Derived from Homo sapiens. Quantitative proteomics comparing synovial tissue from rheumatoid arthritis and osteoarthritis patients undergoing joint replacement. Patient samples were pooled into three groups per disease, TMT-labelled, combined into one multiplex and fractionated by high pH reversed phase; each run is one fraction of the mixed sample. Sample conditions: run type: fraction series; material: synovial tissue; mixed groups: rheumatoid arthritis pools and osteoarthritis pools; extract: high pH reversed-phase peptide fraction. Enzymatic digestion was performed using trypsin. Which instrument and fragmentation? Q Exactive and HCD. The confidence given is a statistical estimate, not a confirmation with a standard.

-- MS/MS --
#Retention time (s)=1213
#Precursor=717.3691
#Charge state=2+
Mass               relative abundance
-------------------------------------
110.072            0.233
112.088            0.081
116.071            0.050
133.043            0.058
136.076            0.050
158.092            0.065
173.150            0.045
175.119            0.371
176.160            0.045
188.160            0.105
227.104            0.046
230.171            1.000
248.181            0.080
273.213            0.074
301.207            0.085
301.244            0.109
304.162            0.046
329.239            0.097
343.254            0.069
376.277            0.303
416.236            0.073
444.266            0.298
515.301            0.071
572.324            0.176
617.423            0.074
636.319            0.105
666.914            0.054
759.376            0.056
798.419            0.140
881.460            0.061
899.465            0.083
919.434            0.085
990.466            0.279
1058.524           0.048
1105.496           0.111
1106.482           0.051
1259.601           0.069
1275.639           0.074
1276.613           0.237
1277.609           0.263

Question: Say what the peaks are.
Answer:
175.119: y1
636.319: y5
919.434: y8
990.466: y9
1105.496: y10
329.239: b1
444.266: b2
515.301: b3
572.324: b4
798.419: b6
899.465: b7
158.092: y1-NH3
881.460: b7-H2O
301.244: a1
112.088: imm(R-NH3)
230.171: intact tag

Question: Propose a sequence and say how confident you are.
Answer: (tmt)-VDAGPETMTQR, 99%

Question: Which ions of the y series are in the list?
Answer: y1, y5, y8, y9 and y10.